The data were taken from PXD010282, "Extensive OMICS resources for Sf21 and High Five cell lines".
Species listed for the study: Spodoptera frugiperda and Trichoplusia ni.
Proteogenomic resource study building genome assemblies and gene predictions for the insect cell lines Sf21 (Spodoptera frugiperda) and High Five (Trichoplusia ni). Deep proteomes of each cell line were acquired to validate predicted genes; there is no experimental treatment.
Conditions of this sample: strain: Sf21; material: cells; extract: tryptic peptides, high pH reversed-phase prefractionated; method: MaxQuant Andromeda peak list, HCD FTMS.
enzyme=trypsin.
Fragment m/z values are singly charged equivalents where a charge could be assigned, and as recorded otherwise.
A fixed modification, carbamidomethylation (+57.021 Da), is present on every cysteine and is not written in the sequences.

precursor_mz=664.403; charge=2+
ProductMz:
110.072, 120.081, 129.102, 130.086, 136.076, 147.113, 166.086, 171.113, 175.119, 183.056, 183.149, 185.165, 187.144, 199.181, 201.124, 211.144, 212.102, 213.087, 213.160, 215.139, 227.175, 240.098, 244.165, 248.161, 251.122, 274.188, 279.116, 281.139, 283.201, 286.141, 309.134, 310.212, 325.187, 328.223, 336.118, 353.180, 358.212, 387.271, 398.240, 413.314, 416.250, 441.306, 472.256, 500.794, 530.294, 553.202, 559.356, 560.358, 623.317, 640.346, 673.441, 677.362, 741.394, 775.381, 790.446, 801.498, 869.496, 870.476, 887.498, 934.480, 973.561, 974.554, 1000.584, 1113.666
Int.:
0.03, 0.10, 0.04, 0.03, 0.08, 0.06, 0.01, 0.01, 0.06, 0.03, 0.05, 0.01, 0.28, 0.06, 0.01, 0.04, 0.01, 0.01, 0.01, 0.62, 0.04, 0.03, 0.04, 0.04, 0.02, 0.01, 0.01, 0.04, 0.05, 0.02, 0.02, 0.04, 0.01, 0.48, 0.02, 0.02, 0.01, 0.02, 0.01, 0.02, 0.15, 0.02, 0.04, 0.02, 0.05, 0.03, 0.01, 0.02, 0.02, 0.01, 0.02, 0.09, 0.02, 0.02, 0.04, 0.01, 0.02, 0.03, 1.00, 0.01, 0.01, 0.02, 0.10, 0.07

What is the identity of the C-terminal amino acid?
Lysine (K).

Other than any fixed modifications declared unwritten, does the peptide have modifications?
Negative.

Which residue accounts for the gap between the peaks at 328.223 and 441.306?
The observed gap, 113.083, agrees with the residue mass of leucine or isoleucine (L/I), 113.084.

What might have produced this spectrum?
TLLLPLFNPATK
Est. probability: 99%

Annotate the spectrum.
147.113: y1, 248.161: y2, 416.250: y4, 530.294: y5, 677.362: y6, 790.446: y7, 887.498: y8, 1000.584: y9, 500.794: y9(2+), 1113.666: y10, 215.139: b2, 328.223: b3, 441.306: b4, 129.102: y1-H2O, 130.086: y1-NH3, 398.240: y4-H2O, 869.496: y8-H2O, 870.476: y8-NH3, 310.212: b3-H2O, 187.144: a2, 413.314: a4, 183.149: int LP-CO, 199.181: int LL-CO, 211.144: int LP, 212.102: int NP, 227.175: int LL, 358.212: int PLF, 472.256: int PLFN, 640.346: int PLFNPA, 120.081: immonium F

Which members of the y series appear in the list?
y1, y2, y4, y5, y6, y7, y8, y9 and y10.

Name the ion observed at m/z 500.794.
The peak at m/z 500.794 is the ion y9(2+), which here means the last 9 residues (LPLFNPATK), charge 2+.

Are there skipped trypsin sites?
Count: 0.